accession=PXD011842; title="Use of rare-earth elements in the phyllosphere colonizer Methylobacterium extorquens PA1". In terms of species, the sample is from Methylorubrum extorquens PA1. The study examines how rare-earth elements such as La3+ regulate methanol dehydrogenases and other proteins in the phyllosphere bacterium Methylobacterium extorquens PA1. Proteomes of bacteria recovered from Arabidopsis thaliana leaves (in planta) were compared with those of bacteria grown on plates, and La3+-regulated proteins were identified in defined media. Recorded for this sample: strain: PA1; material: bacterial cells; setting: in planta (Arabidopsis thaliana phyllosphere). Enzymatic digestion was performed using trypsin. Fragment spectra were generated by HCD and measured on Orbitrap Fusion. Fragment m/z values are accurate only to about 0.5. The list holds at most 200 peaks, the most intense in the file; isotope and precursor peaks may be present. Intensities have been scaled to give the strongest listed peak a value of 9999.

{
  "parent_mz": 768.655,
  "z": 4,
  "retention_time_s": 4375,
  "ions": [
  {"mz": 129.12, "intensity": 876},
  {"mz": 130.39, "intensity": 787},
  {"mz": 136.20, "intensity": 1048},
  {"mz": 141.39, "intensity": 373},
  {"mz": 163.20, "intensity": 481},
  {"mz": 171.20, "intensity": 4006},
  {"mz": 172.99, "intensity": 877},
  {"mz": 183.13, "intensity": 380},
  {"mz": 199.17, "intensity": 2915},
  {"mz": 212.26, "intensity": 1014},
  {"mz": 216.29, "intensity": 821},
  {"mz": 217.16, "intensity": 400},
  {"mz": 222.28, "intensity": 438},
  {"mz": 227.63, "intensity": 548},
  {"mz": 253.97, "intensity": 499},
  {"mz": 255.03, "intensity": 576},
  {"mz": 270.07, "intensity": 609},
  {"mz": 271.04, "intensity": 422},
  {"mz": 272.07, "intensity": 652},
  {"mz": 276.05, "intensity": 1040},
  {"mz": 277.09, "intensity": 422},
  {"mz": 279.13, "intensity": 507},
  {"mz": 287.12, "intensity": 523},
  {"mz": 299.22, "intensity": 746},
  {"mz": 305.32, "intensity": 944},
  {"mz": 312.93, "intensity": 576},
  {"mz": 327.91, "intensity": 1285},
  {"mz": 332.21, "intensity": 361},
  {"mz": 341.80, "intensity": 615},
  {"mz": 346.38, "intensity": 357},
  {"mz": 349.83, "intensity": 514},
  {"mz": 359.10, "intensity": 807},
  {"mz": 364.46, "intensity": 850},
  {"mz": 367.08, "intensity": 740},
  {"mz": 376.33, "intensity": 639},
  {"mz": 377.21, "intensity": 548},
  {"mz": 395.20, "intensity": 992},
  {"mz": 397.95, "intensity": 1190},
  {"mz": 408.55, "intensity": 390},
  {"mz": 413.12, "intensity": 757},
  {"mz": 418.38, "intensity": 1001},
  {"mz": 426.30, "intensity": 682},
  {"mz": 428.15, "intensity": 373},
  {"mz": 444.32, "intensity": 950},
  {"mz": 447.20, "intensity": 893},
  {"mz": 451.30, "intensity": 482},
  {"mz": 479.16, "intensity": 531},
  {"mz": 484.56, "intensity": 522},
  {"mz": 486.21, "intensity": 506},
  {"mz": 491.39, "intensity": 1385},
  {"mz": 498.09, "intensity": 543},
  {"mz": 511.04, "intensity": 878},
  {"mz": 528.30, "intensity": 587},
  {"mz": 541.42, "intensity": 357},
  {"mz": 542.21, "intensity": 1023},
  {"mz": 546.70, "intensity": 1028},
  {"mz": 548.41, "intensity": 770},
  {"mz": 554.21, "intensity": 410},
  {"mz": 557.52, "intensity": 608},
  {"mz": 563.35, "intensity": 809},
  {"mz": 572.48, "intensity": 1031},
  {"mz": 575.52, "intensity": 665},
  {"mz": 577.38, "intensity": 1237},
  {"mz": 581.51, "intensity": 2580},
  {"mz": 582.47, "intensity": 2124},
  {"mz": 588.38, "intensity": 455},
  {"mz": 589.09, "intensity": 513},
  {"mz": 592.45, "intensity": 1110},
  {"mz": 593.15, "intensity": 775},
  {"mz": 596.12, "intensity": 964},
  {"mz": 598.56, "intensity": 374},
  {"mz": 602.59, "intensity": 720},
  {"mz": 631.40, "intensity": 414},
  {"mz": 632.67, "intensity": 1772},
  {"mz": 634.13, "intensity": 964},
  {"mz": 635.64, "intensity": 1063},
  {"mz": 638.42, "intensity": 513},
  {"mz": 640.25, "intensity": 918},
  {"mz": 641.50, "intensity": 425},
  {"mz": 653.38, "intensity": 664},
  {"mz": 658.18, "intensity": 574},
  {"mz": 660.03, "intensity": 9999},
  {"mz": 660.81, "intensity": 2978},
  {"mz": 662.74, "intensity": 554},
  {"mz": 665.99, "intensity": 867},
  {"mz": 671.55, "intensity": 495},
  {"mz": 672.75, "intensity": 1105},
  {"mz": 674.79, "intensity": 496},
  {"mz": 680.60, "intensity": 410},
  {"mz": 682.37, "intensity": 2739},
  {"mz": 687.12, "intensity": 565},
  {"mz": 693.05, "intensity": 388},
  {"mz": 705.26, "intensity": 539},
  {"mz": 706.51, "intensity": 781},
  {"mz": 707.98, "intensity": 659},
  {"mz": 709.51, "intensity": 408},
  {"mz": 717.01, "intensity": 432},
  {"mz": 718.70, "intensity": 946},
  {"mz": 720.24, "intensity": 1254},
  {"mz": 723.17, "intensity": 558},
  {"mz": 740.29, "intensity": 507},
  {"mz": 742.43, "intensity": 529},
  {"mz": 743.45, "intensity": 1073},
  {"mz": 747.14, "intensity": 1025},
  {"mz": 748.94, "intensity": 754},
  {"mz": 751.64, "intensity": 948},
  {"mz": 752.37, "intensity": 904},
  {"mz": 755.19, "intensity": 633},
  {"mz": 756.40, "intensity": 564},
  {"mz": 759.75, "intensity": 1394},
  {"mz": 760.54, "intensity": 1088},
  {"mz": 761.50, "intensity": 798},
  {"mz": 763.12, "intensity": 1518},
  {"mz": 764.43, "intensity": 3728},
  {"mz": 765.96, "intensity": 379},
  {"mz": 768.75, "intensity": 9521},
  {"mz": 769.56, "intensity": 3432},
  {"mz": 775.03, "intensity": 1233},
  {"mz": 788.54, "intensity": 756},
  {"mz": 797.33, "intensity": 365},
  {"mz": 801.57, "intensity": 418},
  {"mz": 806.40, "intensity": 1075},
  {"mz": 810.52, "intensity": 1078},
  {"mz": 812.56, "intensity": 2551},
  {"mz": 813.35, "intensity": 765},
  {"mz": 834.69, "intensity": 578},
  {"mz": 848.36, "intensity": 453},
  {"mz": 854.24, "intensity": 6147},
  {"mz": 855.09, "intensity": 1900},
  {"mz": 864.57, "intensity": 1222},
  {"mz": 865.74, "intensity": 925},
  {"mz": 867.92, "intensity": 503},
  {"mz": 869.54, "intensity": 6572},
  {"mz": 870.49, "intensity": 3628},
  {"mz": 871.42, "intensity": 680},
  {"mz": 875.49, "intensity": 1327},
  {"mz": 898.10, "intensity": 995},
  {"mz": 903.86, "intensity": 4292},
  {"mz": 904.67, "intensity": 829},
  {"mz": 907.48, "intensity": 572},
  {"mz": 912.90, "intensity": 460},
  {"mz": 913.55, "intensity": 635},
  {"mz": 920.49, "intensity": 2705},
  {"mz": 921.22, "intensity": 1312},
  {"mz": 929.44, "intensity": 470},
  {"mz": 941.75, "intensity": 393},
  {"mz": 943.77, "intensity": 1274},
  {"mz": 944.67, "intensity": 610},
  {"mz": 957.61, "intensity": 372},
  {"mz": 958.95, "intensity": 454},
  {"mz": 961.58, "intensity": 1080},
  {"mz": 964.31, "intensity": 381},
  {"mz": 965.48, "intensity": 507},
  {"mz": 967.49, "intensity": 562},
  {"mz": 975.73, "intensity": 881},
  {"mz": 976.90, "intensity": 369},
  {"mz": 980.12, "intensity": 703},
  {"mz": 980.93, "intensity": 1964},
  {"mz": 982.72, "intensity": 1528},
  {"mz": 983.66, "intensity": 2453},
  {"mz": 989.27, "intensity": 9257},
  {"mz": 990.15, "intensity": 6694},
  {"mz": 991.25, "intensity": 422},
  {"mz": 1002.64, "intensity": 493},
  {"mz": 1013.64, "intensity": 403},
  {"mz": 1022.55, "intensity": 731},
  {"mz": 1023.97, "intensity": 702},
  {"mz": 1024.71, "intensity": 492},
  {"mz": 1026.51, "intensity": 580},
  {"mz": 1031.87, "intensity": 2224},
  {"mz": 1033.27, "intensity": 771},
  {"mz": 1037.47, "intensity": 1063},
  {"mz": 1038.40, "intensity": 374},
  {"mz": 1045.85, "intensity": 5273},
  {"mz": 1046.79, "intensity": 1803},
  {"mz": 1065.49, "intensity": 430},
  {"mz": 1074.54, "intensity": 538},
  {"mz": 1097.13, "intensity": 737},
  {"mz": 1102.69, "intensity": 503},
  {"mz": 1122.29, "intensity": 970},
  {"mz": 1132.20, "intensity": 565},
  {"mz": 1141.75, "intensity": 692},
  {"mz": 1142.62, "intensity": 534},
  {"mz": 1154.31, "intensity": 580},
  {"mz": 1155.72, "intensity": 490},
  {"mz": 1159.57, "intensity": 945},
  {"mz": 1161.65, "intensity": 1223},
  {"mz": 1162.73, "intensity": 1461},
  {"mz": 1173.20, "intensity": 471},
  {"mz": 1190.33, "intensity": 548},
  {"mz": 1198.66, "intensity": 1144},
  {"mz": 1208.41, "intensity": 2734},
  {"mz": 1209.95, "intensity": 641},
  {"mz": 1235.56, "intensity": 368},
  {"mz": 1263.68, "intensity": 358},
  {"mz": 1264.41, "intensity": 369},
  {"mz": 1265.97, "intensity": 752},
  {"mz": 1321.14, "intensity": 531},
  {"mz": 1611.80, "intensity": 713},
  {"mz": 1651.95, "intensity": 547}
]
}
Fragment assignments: 305.32 [y3+]; 491.39 [y5+]; 592.45 [y6+]; 869.54 [y9+]; 511.04 [b9++]; 1263.68 [b11+]; 632.67 [b11++]; 854.24 [b15++]; 903.86 [b16++]; 989.27 [b18++]; 660.03 [b18+++]; 1045.85 [b19++]; 1159.57 [b22++]; 129.12 [y1-H2O+]; 875.49 [b8-NH3+]; 299.22 [a3+]; 864.57 [a8+]; 812.56 [y8+ or y16-NH3++]; 982.72 [y10+ or y19++]; 764.43 [prec-H2O++++]; 136.20 [immonium Y]; 870.49 [y9+ isotope]
Best hit: GRLPIELIQSRPAC(+57.02)DVNGIIGGYTGEGTK
Posterior probability: 0.98
Competing matches: none
Modified residues: carbamidomethylation on C14
Chemical formula: C132H219N39O43S
Monoisotopic mass: 3070.5870 Da
Matched intensity: 29%
Bonds covered: 11 of 28
Observed mass: 3070.591 Da